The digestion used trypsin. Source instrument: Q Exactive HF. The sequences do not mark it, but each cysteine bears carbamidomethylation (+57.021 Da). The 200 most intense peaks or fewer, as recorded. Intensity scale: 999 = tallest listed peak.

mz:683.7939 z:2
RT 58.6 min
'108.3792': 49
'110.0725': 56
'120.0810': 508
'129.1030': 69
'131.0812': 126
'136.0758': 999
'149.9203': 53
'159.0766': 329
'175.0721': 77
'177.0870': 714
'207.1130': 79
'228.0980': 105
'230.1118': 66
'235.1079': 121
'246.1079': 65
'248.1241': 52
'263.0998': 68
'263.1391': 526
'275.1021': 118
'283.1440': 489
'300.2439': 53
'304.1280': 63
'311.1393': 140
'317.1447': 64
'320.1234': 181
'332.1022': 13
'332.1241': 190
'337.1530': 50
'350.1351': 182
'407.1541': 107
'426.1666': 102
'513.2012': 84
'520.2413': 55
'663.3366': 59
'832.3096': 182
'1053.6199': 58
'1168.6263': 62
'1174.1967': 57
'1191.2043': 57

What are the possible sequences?
YFDSFGDLSSASA, probability 0.99

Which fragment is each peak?
immonium F: 120.0810
immonium Y: 136.0758
y2-H2O: 159.0766
internal SS: 175.0721
y2: 177.0870
internal SF-CO: 207.1130
internal SSA-H2O: 228.0980
y3-H2O: 230.1118
internal SF: 235.1079
internal SSA: 246.1079
y3: 248.1241
a2: 283.1440
b2: 311.1393
y4-H2O: 317.1447
internal FGD: 320.1234
internal FDS-H2O: 332.1241
internal FDS: 350.1351
internal DSFG: 407.1541
b3: 426.1666
b4: 513.2012
b7: 832.3096